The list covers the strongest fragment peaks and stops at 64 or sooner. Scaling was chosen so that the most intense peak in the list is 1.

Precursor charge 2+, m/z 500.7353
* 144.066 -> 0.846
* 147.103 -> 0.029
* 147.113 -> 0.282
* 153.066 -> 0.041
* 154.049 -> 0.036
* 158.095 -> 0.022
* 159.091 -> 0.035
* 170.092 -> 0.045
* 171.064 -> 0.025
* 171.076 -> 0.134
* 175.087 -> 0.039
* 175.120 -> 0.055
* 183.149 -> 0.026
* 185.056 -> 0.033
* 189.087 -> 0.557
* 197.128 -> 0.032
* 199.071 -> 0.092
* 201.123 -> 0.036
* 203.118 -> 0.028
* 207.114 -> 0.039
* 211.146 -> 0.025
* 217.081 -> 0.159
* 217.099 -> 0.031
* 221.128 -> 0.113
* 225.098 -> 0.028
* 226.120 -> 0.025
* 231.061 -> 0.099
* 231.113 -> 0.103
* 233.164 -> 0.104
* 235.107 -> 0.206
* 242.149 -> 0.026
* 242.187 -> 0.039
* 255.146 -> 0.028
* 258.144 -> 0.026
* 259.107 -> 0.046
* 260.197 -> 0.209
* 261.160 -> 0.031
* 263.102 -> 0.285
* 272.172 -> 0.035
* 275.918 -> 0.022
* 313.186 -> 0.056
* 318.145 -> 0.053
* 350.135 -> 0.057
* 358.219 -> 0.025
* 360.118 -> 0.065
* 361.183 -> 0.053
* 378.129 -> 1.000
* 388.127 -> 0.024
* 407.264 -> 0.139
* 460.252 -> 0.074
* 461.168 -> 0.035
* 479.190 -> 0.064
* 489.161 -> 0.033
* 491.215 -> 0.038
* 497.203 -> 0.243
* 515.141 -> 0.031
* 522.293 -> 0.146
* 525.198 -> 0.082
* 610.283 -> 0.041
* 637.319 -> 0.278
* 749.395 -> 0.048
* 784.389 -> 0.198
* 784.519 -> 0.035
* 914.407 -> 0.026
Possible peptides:
1. DTFDDFIK, probability 99%
Calculated monoisotopic mass: 999.4549 Da; Intensity explained: 47%; Cleavages seen: 6 of 7; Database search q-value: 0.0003; Protein: Protein disulfide-isomerase (MMYC01_208773, A0A175VSH5); Protein's organism: Madurella mycetomatis; Residues whose order the peaks leave open: D1-T2
Labelled peaks:
m/z 147.113: y1
m/z 189.087: a2
m/z 199.071: b2-H2O
m/z 217.081: b2
m/z 242.187: y2-H2O
m/z 260.197: y2
m/z 378.129: internal FDD
m/z 407.264: y3
m/z 461.168: b4-H2O
m/z 491.215: internal DDFI
m/z 522.293: y4
m/z 525.198: internal FDDF
m/z 637.319: y5
m/z 784.389: y6

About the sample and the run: Biological source: Madurella mycetomatis. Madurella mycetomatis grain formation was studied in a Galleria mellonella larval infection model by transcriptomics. Sample conditions: strain: MM55; material: mycelia; treatment: iron limitation; time: 7 days; medium: iron-deplete yeast nitrogen base with glucose and glutamine, pH 6.5; extract: SDS lysate, FASP tryptic digest. The protease here was trypsin. Instrument used: Q Exactive. Fragmentation used: HCD.